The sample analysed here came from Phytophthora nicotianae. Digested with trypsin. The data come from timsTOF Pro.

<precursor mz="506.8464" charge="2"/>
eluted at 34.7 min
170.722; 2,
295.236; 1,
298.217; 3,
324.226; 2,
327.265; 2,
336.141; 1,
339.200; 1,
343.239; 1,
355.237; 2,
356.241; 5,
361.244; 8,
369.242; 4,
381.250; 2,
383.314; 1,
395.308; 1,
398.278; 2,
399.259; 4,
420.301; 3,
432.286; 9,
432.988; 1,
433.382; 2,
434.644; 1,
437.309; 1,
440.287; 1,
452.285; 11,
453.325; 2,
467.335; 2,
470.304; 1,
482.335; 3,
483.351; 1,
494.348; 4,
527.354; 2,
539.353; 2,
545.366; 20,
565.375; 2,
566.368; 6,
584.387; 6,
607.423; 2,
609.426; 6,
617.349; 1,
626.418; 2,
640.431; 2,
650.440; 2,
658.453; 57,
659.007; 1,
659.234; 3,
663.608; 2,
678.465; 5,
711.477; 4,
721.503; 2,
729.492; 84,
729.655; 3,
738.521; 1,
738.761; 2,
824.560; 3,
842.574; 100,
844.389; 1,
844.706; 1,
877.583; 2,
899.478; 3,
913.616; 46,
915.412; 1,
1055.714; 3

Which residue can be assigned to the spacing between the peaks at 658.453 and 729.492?
A residue mass of 71.037, that of alanine (A), matches the observed gap of 71.039.

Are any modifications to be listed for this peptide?
None to report.

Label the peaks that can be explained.
LAL internal at 298.217, y3-H2O at 343.239, b4 at 355.237, y7-H2O(2+) at 356.241, y3 at 361.244, y4 at 432.286, y5-H2O at 527.354, y5 at 545.366, y6 at 658.453, y7-H2O at 711.477, y7 at 729.492, y8-H2O at 824.560, y8 at 842.574, y9 at 913.616

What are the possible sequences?
VALALLATLK
P(correct): 99%

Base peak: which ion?
The ion y8 accounts for m/z 842.574: the last 8 residues (LALLATLK), charge 1+.

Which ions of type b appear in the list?
b4.

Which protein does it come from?
Endoribonuclease L-PSP/chorismate mutase-like domain-containing protein (AM587_10010059, A0A0W8DH87), residues 86 to 95 (other genes whose proteins hold it: 1).